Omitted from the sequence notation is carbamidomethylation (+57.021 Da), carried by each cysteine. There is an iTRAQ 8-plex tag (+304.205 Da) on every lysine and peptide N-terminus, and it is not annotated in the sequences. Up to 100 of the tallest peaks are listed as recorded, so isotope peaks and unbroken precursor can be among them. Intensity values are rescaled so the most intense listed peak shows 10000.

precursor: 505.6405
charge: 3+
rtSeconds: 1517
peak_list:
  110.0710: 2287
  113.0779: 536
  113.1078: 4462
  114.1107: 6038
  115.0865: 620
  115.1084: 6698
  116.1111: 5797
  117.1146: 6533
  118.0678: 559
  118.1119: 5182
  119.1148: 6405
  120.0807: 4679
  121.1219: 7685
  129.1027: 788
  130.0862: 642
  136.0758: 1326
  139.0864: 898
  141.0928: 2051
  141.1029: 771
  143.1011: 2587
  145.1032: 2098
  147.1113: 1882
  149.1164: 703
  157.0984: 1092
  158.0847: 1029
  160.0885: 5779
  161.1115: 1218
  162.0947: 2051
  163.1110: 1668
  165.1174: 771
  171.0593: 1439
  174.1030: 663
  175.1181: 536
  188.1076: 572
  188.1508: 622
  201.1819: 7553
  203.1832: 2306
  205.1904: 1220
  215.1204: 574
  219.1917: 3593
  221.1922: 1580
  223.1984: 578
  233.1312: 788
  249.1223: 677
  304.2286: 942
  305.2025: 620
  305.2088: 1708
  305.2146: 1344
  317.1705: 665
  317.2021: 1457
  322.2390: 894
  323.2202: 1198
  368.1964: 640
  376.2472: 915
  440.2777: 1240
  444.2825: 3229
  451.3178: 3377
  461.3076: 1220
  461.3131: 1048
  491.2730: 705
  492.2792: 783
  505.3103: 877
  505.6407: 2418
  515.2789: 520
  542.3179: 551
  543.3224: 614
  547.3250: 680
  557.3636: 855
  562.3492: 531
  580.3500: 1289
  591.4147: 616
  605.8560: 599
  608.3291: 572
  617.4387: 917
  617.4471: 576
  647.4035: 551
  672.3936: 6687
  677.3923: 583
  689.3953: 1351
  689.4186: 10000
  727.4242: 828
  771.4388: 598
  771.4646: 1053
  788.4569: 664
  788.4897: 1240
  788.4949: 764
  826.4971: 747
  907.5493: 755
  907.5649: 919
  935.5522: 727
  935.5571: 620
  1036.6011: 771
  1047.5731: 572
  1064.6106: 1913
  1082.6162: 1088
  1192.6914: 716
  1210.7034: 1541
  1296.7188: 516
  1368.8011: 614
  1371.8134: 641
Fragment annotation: 689.4186 b(3) | 121.1219 tag reporter | 115.1084 tag reporter | 672.3936 b(3)-NH3 | 117.1146 tag reporter | 119.1148 tag reporter | 114.1107 tag reporter | 116.1111 tag reporter | 118.1119 tag reporter | 113.1078 tag reporter | 451.3178 y(1) | 505.6407 prec+++ | 1064.6106 b(6) | 305.2146 tag ion | 580.3500 y(2) | 771.4646 b(4)-NH3 | 461.3131 b(1) | 907.5649 a(5) | 557.3636 b(2)-NH3 | 727.4242 y(3) | 1036.6011 y(6)-H2O | 788.4949 b(4) | 826.4971 y(4) | 935.5571 b(5) | 1047.5731 b(6)-NH3 | 562.3492 y(2)-H2O
Best match: RLDVFEK [high, 95%]
Modified residues: only the fixed ones
Formula: C55[13C]14H115N17[15N]2O18
Monoisotopic mass: 1513.9078 Da
Bond coverage: 5 of 6
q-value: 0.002
From protein: 26S proteasome non-ATPase regulatory subunit 1 (Psmd1, Q3TXS7)
Residues: 159-165
Organism: Mus musculus
Stretches of unproven order: L2-D3

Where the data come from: organism=Mus musculus. The peptides result from digestion with trypsin. The mass spectrometer used for acquisition was TripleTOF 5600.